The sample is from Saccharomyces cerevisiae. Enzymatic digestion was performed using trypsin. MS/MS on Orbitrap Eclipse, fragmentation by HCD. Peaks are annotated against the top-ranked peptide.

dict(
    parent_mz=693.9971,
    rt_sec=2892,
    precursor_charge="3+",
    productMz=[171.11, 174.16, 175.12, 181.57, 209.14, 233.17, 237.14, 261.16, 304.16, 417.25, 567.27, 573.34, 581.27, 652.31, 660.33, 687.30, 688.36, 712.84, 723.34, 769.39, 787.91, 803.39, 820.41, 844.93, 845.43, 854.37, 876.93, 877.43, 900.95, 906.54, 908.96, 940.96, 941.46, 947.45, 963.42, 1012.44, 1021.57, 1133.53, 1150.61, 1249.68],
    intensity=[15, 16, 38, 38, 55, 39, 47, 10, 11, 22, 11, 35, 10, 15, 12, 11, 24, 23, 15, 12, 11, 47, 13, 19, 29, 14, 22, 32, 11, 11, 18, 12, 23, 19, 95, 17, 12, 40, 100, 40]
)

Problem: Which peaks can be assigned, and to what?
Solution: 175.12 -> y_1, 233.17 -> a_2, 261.16 -> b_2, 304.16 -> y_2, 417.25 -> y_3, 567.27 -> y_9 2+, 573.34 -> y_5, 688.36 -> y_6, 803.39 -> y_7, 947.45 -> b_8, 963.42 -> y_8, 1133.53 -> y_9

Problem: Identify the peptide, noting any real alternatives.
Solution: FISEQENVK[Acetyl]C[Carbamidomethyl]DDGVLER
P(correct): 0.99
Alternative assignments: none

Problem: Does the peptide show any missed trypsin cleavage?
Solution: No.

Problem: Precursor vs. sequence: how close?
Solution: By calculation the m/z is 693.9932, which means an error of +5.6 ppm.

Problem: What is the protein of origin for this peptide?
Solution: Replication factor C subunit 2 (RFC2, P40348), residues 203 to 219.

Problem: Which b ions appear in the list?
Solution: b2 and b8.